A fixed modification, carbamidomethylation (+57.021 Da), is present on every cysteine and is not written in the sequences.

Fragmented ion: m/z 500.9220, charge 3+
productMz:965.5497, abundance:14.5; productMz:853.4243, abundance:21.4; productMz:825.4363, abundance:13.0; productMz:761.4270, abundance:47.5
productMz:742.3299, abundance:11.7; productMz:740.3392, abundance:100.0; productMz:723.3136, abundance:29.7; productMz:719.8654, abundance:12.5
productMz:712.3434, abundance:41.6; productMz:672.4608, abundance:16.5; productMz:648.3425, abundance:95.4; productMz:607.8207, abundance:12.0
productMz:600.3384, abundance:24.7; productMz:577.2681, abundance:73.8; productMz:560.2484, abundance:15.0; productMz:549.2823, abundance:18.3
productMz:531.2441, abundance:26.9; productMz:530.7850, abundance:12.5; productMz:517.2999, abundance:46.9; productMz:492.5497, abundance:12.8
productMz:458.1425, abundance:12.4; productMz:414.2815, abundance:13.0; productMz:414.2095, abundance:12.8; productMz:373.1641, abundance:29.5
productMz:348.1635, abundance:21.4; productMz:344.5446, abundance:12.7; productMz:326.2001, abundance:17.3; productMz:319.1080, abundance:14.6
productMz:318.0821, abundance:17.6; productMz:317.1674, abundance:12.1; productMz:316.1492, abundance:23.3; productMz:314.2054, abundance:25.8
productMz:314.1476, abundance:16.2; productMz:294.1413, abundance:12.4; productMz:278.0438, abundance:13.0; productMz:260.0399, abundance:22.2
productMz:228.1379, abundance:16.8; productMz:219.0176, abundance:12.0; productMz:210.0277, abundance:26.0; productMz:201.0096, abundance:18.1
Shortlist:
1. QREYYLMEQLK	0.99
Modifications: none; Formula: C67H105N17O20S; Calculated mass: 1499.7442 Da; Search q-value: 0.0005
Marked peaks: 517.2999: y4, 648.3425: y5, 761.4270: y6, 414.2095: b3, 577.2681: b4, 740.3392: b5, 853.4243: b6, 560.2484: b4-NH3, 723.3136: b5-NH3, 549.2823: a4, 712.3434: a5

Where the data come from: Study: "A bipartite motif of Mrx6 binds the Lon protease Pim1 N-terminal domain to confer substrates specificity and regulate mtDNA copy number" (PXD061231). Taxonomy: Saccharomyces cerevisiae. Sample details: material: mitochondria. Protease: trypsin. Acquisition was done on impact II. The peak lists were processed by MaxQuant, which moves fragments of known charge to their 1+ m/z.